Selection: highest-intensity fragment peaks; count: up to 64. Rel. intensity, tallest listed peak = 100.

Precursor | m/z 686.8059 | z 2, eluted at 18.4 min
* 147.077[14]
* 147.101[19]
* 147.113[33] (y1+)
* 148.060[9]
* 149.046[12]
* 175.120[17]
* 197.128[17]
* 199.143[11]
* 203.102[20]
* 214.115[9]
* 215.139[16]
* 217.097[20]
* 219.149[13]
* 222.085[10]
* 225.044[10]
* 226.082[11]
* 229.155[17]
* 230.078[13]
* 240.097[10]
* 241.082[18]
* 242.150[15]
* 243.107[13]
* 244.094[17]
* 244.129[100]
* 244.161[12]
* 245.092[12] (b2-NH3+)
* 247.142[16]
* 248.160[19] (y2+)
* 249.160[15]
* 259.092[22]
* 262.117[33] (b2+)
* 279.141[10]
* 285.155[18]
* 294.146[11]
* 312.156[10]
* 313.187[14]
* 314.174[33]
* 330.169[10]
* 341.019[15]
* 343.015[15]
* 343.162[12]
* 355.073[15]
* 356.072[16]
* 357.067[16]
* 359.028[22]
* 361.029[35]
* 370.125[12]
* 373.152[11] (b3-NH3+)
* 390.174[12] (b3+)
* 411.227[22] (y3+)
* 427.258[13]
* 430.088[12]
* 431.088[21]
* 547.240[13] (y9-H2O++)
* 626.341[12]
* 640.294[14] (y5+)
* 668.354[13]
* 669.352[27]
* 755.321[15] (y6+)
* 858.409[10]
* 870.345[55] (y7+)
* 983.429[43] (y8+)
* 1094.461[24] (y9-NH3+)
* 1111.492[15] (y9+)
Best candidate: FNQLDDNDYTK
How sure: secure, 99%
Modifications: none | Calculated monoisotopic mass: 1371.5943 Da | Intensity explained: 28% | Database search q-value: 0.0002 | Order not shown by the fragments: F1-N2, N7-D8

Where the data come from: Proteins were digested with trypsin. Measured on Orbitrap Exploris 240 (HCD).